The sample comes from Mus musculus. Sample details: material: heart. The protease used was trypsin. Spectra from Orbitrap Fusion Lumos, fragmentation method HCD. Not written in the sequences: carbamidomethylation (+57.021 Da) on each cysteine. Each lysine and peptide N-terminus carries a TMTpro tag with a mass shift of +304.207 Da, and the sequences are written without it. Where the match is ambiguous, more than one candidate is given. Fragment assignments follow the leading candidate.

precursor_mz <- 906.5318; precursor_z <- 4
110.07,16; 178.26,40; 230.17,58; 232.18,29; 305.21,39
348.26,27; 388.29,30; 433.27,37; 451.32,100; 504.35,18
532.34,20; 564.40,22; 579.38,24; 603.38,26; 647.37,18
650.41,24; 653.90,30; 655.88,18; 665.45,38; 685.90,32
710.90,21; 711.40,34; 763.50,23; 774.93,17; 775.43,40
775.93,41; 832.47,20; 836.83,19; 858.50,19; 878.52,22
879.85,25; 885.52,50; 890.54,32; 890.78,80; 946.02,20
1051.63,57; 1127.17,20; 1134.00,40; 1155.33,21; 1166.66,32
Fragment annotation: 451.32 -> y1 +K; 564.40 -> y2 +I; 665.45 -> y3 +T; 1051.63 -> y7; 1166.66 -> y8 +N(deam); 1127.17 -> y15(2+); 433.27 -> b1 +Q; 532.34 -> b2 +V; 603.38 -> b3 +A; 685.90 -> b7(2+); 504.35 -> a2; 890.54 -> precursor-CH4SO(4+); 305.21 -> intact tag; 890.78 -> precursor-CH4SO(4+)+i
Candidate: QVASM(ox)TKPTTIIEKN(deam)GDTITIK, probable
Formula: C135[13C]28H280N30[15N]8O49S
Error: -0.8 ppm
Intensity explained: 43%
Cleavages seen: 9 of 21
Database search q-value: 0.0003
Neutral mass: 3622.098 Da